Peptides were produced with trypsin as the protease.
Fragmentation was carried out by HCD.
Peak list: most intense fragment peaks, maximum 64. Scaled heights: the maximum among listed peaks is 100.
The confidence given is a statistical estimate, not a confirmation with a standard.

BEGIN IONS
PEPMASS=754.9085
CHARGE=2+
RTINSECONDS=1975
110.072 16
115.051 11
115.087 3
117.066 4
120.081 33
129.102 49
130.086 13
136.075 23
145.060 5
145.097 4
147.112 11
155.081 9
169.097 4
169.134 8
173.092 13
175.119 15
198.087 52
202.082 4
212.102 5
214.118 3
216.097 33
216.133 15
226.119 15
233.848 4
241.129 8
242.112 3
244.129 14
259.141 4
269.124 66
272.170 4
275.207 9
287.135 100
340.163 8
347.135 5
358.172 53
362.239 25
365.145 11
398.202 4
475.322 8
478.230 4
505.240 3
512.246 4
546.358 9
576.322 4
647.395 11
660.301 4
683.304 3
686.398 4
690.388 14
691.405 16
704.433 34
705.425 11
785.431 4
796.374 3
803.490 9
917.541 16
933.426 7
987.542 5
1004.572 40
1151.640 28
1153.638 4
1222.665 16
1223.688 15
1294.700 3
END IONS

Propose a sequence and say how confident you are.
(+43.01)-ATAAFSNVGTAISKK, 99%

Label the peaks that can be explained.
147.11 is y(1), 275.21 is y(2), 362.24 is y(3), 475.32 is y(4), 546.36 is y(5), 704.43 is y(7), 803.49 is y(8), 917.54 is y(9), 1004.57 is y(10), 1151.64 is y(11), 576.32 is y(11)(2+), 1222.67 is y(12), 115.05 is b(1), 216.10 is b(2), 287.14 is b(3), 358.17 is b(4), 505.24 is b(5), 129.10 is y(1)-H2O, 130.09 is y(1)-NH3, 987.54 is y(10)-NH3, 198.09 is b(2)-H2O, 269.12 is b(3)-H2O, 340.16 is b(4)-H2O, 259.14 is a(3), 145.10 is internal TA-CO, 155.08 is internal TA-H2O, 173.09 is internal TA, 202.08 is internal SN, 214.12 is internal NV, 216.13 is internal SK, 226.12 is internal TAA-H2O, 244.13 is internal TAA, 120.08 is immonium F

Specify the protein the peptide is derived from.
Tumor protein D53 (TPD52L1, Q16890), residues 110 to 124.

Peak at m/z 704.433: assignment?
The ion y(7) gives the peak at m/z 704.433; it corresponds to the last 7 residues (GTAISKK), charge 1+.